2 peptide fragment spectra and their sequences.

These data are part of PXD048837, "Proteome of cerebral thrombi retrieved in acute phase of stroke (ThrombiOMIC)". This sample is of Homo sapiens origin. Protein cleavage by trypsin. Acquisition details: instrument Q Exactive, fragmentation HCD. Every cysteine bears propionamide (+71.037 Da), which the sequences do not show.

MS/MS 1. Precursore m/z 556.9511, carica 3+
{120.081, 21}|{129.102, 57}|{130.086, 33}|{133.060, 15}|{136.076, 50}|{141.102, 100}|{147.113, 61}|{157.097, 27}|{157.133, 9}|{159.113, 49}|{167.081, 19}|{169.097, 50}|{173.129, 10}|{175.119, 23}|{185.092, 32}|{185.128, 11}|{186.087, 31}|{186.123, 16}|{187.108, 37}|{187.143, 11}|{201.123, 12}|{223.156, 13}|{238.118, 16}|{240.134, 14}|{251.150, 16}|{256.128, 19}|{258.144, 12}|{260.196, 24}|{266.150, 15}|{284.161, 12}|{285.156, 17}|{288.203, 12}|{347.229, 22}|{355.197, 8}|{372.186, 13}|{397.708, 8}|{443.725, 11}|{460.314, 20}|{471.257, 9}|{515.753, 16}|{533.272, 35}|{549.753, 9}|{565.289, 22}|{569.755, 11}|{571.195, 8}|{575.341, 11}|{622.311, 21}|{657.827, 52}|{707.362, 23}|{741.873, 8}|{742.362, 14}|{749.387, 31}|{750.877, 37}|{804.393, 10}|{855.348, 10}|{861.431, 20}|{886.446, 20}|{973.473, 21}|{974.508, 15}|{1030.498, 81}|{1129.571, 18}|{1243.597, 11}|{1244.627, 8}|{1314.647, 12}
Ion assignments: 147.113 = y1; 260.196 = y2; 347.229 = y3; 460.314 = y4; 575.341 = y5; 749.387 = y6; 886.446 = y7; 443.725 = y7^2+; 973.473 = y8; 1030.498 = y9; 515.753 = y9^2+; 1129.571 = y10; 565.289 = y10^2+; 622.311 = y11^2+; 1314.647 = y12; 657.827 = y12^2+; 707.362 = y13^2+; 750.877 = y14^2+; 533.272 = y15^3+; 169.097 = b2; 256.128 = b3; 355.197 = b4; 129.102 = y1-H2O; 130.086 = y1-NH3; 741.873 = y14-H2O^2+; 742.362 = y14-NH3^2+; 238.118 = b3-H2O; 141.102 = a2; 157.097 = VG internal; 159.113 = SV-CO internal; 167.081 = PS-H2O internal; 173.129 = LS-CO internal; 185.092 = PS internal; 186.087 = AN internal; 187.108 = SV internal; 201.123 = LS internal; 240.134 = SVA-H2O internal; 258.144 = SVA internal; 266.150 = PSV-H2O internal; 284.161 = PSV internal; 285.156 = VAN internal; 372.186 = SVAN internal
Candidates, best first:
1. APSVANVGSHCDLSLK, firm, 99%
Modifications: only the fixed ones; Explained intensity: 78%; Species: Homo sapiens

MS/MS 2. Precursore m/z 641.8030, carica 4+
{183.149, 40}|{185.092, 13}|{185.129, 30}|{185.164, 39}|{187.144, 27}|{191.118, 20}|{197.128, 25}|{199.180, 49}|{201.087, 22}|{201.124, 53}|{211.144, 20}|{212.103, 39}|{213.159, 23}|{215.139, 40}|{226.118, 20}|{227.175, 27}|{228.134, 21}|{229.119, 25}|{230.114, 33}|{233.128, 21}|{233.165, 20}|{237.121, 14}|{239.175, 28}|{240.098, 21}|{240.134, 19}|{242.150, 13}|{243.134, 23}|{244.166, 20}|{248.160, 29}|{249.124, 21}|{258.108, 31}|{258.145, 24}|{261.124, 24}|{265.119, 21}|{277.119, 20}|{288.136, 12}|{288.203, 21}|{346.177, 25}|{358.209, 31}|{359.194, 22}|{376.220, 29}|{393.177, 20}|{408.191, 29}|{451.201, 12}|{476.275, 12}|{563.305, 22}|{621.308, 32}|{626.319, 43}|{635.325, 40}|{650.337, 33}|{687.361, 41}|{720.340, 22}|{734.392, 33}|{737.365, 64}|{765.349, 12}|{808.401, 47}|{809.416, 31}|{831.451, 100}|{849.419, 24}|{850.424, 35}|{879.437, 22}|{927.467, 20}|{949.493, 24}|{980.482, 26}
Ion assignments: 476.275 = y4; 563.305 = y5; 650.337 = y6; 737.365 = y7; 808.401 = y8; 879.437 = y9; 980.482 = y10; 720.340 = y14^2+; 288.136 = b2; 451.201 = b3; 621.308 = b5; 734.392 = b6; 849.419 = b7; 258.145 = y2-H2O; 212.103 = AAS-H2O internal; 230.114 = AAS internal
Candidates, best first:
1. LCYVALDFEQEMATAASSSSLEK, firm, 99%
Modifications: only the fixed ones; Explained intensity: 25%